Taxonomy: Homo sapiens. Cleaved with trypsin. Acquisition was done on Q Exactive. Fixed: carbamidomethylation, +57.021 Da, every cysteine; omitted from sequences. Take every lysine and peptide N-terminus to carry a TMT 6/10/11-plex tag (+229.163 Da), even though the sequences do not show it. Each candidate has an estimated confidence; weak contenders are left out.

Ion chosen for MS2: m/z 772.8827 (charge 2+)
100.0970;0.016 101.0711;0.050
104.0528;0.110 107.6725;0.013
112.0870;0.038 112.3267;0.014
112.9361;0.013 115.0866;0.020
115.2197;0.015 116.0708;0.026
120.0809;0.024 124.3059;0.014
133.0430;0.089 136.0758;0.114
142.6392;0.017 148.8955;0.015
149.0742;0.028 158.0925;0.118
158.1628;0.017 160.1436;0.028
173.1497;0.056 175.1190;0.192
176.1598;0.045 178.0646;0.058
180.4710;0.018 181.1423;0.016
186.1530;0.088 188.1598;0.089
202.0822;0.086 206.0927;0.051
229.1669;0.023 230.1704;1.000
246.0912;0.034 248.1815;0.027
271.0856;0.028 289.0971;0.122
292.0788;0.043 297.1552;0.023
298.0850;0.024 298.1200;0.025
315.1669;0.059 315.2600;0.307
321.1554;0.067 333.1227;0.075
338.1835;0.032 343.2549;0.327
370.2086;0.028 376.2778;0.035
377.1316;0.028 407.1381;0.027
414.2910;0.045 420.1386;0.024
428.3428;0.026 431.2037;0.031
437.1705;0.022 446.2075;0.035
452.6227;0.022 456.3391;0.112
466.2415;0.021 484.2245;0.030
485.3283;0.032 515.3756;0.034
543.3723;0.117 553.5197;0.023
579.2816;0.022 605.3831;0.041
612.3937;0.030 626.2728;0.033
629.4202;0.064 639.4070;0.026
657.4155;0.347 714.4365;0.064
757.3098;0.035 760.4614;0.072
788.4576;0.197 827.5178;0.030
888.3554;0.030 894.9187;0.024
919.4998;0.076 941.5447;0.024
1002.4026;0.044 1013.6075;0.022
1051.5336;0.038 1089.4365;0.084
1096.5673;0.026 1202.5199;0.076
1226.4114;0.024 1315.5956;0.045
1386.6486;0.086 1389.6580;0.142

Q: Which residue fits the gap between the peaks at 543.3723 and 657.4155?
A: The gap is 114.0432, which matches asparagine (N), residue mass 114.0429.

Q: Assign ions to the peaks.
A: 175.1190 [y1 +R] | 338.1835 [y2 +Y] | 466.2415 [y3 +Q] | 626.2728 [y4 +C] | 757.3098 [y5 +M] | 888.3554 [y6 +M] | 1002.4026 [y7 +N] | 1089.4365 [y8 +S] | 1202.5199 [y9 +L] | 343.2549 [b1 +L] | 456.3391 [b2 +L] | 543.3723 [b3 +S] | 657.4155 [b4 +N] | 788.4576 [b5 +M] | 919.4998 [b6 +M] | 158.0925 [y1-NH3] | 321.1554 [y2-NH3] | 639.4070 [b4-H2O] | 315.2600 [a1] | 428.3428 [a2] | 515.3756 [a3] | 629.4202 [a4] | 760.4614 [a5] | 202.0822 [internal-SN] | 246.0912 [internal-NM] | 289.0971 [internal-CQ] | 292.0788 [internal-MC] | 297.1552 [internal-LSN-H2O] | 315.1669 [internal-LSN] | 333.1227 [internal-SNM] | 377.1316 [internal-NMM] | 420.1386 [internal-MCQ] | 446.2075 [internal-LSNM] | 101.0711 [immonium Q] | 104.0528 [immonium M] | 112.0870 [immonium R-NH3] | 133.0430 [immonium C(cam)] | 136.0758 [immonium Y] | 230.1704 [cleaved tag]

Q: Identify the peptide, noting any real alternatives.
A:
  LLSNMMCQYR: near certain